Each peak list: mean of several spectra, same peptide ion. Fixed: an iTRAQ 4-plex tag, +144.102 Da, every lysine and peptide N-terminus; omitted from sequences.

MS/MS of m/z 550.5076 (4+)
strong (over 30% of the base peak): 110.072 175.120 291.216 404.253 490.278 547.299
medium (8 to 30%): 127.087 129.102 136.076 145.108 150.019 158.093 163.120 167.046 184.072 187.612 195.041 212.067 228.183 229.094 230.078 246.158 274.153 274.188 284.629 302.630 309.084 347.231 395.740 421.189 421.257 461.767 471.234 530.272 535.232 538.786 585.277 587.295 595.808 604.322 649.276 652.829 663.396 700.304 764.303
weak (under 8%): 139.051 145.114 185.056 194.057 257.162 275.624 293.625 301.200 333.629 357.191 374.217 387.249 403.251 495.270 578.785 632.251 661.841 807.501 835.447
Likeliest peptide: EM[+15.9949]NNDNNNNGDNKFVR
Posterior probability: 99%
Molecular formula: C82[13C]6H139N29[15N]2O33S
Explained peaks: 145.108 [cleaved tag]; 158.093 [y1-NH3]; 175.120 [y1]; 229.094 [internal NN]; 230.078 [internal ND]; 246.158 [a1]; 257.162 [y2-NH3]; 274.153 [b1]; 274.188 [y2]; 347.231 [y4²⁺]; 357.191 [b2-CH4SO]; 387.249 [internal NK]; 395.740 [y5-NH3²⁺]; 403.251 [y3-H2O]; 404.253 [y5²⁺]; 421.189 [b2]; 421.257 [y3]; 461.767 [y6²⁺]; 471.234 [b3-CH4SO]; 490.278 [y7²⁺]; 535.232 [b3]; 538.786 [y8-NH3²⁺]; 547.299 [y8²⁺]; 585.277 [b4-CH4SO]; 595.808 [y9-NH3²⁺]; 604.322 [y9²⁺]; 632.251 [b4-NH3]; 649.276 [b4]; 652.829 [y10-NH3²⁺]; 700.304 [b5-CH4SO]; 764.303 [b5]; 807.501 [y5]

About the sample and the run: Material from Plasmodium falciparum was analysed. MS2 fragmentation method: HCD.